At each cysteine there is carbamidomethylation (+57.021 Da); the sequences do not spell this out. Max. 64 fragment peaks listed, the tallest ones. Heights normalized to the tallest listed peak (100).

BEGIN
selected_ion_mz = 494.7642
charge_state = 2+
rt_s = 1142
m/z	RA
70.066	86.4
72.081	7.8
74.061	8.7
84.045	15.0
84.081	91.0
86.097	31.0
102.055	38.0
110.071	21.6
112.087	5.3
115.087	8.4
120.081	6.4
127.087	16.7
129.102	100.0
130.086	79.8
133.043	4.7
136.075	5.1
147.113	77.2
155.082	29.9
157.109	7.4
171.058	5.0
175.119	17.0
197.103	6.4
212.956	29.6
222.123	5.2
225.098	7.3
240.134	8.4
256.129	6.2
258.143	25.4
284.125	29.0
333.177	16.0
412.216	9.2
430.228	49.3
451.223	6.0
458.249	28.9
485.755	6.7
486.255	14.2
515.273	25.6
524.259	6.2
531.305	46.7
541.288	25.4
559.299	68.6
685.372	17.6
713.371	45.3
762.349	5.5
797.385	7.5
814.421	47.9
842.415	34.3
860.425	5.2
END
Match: RGPFTPGEK
Confidence in the match: high, 99%
Molecular formula: C44H69N13O13
Precursor error: +0.1 ppm
Bonds covered: 5 of 8
Taxon: Dreissena polymorpha
Order not shown by the fragments: R1-F4
Matched peaks: P immonium 70.066, T immonium 74.061, E-18 immonium 84.045, K-17 immonium 84.081, E immonium 102.055, R-17 immonium 112.087, F immonium 120.081, int GP-28 127.087, y1-18 129.102, y1-17 130.086, y1 147.113, int GP 155.082, b2-17 197.103, int TPG 256.129, y2-18 258.143, int PGE 284.125, y3 333.177, y4-18 412.216, y4 430.228, b4 458.249, p-18(2+) 485.755, p-17(2+) 486.255, a5 531.305, b5-18 541.288, b5 559.299, b7 713.371, a8 814.421, b8 842.415

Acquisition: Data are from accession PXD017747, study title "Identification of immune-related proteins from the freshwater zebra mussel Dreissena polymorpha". Sample from Dreissena polymorpha. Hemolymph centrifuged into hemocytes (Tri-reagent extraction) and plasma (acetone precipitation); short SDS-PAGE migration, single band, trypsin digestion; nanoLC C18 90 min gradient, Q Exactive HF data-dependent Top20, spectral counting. The protein sample was treated with trypsin for digestion. Data were collected on Q Exactive HF.